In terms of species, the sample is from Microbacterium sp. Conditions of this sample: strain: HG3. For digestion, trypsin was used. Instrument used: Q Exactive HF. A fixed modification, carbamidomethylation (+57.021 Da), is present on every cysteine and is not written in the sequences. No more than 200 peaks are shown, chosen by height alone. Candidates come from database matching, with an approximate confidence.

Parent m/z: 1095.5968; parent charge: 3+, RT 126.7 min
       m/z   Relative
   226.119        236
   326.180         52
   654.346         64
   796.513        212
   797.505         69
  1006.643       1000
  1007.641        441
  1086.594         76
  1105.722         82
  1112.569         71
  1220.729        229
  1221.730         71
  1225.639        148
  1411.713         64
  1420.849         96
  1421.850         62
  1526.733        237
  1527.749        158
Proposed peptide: LDLLREDEGALADDPQLSLDVPIPVLQALR, probability 0.90
Monoisotopic mass: 3283.7664 Da
Precursor mass error: +0.7 ppm
Bonds covered: 9 of 29
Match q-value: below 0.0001
Observed mass: 3283.769 Da
Peak identities: y7 (796.513); y9 (1006.643); y10 (1105.722); y11 (1220.729); y13 (1420.849); b10 (1112.569); b11 (1225.639); b13 (1411.713); b14 (1526.733); int PQ (226.119); int PQLSLD (654.346); y9 isotope (1007.641); y11 isotope (1221.730); y13 isotope (1421.850); b14 isotope (1527.749)